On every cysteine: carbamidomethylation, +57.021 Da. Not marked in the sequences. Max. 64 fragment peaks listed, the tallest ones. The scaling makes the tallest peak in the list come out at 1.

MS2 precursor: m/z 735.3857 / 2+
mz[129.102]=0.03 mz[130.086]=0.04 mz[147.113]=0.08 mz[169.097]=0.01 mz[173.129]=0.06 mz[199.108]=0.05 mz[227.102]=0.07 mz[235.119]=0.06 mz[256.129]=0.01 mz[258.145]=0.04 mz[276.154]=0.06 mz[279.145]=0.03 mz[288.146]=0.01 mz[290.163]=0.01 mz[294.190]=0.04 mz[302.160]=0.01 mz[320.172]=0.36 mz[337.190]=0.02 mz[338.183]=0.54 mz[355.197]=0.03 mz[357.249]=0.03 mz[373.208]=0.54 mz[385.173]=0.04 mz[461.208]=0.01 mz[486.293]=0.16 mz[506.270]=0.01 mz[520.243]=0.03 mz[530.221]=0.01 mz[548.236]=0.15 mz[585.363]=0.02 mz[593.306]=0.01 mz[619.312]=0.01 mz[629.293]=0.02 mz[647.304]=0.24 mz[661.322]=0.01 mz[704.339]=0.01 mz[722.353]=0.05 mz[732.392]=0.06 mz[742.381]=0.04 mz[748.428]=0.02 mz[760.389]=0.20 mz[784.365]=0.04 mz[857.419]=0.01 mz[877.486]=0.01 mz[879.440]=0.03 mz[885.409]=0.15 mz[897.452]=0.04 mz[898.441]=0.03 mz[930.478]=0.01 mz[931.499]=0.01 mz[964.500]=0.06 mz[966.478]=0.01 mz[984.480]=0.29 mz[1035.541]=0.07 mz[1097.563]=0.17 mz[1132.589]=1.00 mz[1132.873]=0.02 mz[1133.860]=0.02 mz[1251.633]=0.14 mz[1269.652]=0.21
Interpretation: SIHPASEYVLPEK
Conf.: 99%
PTMs: none | Monoisotopic mass: 1468.7562 Da | Error: +0.4 ppm | Intensity explained: 86% | Cleavages seen: 11 of 12 | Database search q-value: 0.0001 | Source protein: Arrestin domain-containing protein 2-like (LOC113503508, A0A7E5WKW4) | Location: 231-243 | Neutral mass: 1468.757 Da | Residues whose order the peaks leave open: S1-I2
Peak annotations: 129.102 -> y_1-18, 130.086 -> y_1-17, 147.113 -> y_1, 169.097 -> int(PA), 173.129 -> a_2, 199.108 -> int(PE-28), 227.102 -> int(PE), 235.119 -> int(HP), 256.129 -> int(PAS), 258.145 -> y_2-18, 276.154 -> y_2, 320.172 -> b_3-18, 338.183 -> b_3, 355.197 -> y_3-18, 373.208 -> y_3, 385.173 -> int(PASE), 486.293 -> y_4, 506.270 -> b_5, 548.236 -> int(PASEY), 585.363 -> y_5, 593.306 -> b_6, 647.304 -> int(PASEYV), 704.339 -> b_7-18, 722.353 -> b_7, 748.428 -> y_6, 857.419 -> a_8, 885.409 -> b_8, 964.500 -> y_8, 966.478 -> b_9-18, 984.480 -> b_9, 1035.541 -> y_9, 1097.563 -> b_10, 1132.589 -> y_10, 1251.633 -> y_11-18, 1269.652 -> y_11

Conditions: Species listed for the study: Spodoptera frugiperda and Trichoplusia ni. Conditions of this sample: strain: High Five; material: cells; extract: tryptic peptides, high pH reversed-phase prefractionated; method: MaxQuant Andromeda peak list, HCD FTMS. Protease used: trypsin. Peaks come from MaxQuant's processed lists, in which most multiply charged fragments are given as 1+.